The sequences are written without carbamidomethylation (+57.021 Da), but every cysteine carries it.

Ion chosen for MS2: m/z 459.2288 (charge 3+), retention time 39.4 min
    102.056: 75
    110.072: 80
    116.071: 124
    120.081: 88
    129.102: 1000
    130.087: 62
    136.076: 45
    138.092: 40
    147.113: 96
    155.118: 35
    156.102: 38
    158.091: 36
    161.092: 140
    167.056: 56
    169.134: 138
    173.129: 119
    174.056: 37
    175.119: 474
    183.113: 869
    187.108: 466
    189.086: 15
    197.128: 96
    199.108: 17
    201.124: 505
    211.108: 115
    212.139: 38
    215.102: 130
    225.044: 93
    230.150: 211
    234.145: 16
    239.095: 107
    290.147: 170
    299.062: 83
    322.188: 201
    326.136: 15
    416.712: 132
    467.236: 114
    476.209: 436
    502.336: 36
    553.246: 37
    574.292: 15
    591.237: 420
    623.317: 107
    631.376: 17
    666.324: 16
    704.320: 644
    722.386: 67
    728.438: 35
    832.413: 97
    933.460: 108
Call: EVDVTKLDGEDR
P(correct): 0.99
Modified residues: none
Precursor mass error: +1.4 ppm
Share of listed intensity explained: 52%
Bond coverage: 7 of 11
Measured neutral mass: 1374.665 Da
Order not shown by the fragments: E1-V4, G9-E10
Interpreted peaks: y1 (175.119), y2 (290.147), y4 (476.209), y5 (591.237), y6 (704.320), y7 (832.413), y7^2 (416.712), y8 (933.460), y8^2 (467.236), y1-NH3 (158.091), b2-H2O (211.108), b3-H2O (326.136), a1 (102.056), a2 (201.124), internal VD-CO (187.108), internal TK-H2O (212.139), internal VD (215.102), internal TK (230.150)

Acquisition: The material is from Arabidopsis thaliana. Proteolysis: trypsin. The instrument in this experiment was Q Exactive.